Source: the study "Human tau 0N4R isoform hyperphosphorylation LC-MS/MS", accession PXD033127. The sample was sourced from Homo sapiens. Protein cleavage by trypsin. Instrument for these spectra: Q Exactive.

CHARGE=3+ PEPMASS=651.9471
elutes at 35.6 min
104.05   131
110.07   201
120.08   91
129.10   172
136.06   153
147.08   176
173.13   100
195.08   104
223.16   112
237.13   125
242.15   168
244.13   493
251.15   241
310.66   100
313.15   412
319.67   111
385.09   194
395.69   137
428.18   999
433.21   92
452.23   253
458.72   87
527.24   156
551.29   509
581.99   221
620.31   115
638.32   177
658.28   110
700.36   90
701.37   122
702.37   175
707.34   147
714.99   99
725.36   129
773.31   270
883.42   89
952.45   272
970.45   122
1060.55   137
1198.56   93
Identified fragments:
y4-H3PO4 428.18
b5 551.29
y2 244.13
y3-H3PO4 313.15
b10-H2O 952.45
y7-H3PO4 773.31
b4 452.23
b2 251.15
imm. H 110.07
b6 638.32
y1 147.08
y5-H3PO4 527.24
b7-H2O 707.34
imm. M 104.05
b7 725.36
b10 970.45
b6-H2O 620.31
a2 223.16
b6 2+ 319.67
y6-H3PO4 658.28
b6-H2O 2+ 310.66
b12 1198.56
b9-H2O 2+ 433.21
b9 883.42
Best hit: HLSNVSSTGSIDMVDS[Phospho]PQ
Estimated probability: 0.99
PTMs: phosphorylation on S16; Explained intensity: 72%; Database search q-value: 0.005; Species: Homo sapiens; Observed mass: 1952.819 Da; Residues the ladder does not order: H1-L2, S3-N4, T8-G9, I11-D12, M13-S16